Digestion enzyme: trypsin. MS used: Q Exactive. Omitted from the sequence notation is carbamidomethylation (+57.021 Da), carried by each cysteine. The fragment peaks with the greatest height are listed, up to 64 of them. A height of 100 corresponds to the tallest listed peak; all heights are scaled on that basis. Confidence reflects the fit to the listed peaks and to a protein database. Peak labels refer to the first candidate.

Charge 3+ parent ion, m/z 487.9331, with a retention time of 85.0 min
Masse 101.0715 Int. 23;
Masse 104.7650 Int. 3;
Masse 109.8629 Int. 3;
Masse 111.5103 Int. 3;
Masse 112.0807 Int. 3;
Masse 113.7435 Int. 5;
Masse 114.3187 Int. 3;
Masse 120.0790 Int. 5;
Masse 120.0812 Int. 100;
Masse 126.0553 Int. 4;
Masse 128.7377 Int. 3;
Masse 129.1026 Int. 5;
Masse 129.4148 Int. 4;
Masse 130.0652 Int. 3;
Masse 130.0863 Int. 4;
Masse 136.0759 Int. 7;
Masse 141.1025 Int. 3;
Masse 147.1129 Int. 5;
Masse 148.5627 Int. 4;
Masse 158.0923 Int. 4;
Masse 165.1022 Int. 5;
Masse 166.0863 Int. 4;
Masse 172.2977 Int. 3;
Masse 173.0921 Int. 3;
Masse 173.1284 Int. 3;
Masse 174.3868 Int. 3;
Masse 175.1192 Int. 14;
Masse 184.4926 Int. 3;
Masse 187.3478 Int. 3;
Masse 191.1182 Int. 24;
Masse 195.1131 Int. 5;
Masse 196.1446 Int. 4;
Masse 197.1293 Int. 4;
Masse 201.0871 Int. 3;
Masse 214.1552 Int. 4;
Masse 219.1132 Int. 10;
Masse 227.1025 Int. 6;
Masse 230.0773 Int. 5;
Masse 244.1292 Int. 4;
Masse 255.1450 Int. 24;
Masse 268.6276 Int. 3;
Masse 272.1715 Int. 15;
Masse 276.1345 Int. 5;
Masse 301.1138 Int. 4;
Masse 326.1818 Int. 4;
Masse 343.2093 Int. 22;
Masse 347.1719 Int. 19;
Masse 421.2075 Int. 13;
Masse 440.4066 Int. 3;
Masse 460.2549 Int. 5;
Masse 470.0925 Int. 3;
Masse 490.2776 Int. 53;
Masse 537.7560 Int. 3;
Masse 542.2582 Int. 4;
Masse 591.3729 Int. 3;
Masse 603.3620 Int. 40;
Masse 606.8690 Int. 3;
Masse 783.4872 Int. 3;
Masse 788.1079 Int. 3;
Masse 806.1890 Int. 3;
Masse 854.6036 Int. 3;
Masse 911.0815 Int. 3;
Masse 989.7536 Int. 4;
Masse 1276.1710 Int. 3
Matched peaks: 101.0715 [imm. Q], 120.0812 [imm. F], 158.0923 [y1-NH3], 175.1192 [y1], 191.1182 [a2], 219.1132 [b2], 230.0773 [internal ND], 255.1450 [y2-NH3], 272.1715 [y2], 276.1345 [internal FQ], 301.1138 [internal AND], 326.1818 [y3-NH3], 343.2093 [y3], 347.1719 [b3], 460.2549 [b4], 490.2776 [y4], 603.3620 [y5]
Peptide matches:
1) AFQIANDVLFAPR (very high)
Chemical formula: C68H104N18O18
Monoisotopic mass: 1460.7776 Da
Mass error: -0.1 ppm
Bonds covered: 8 of 12
Neutral mass: 1460.777 Da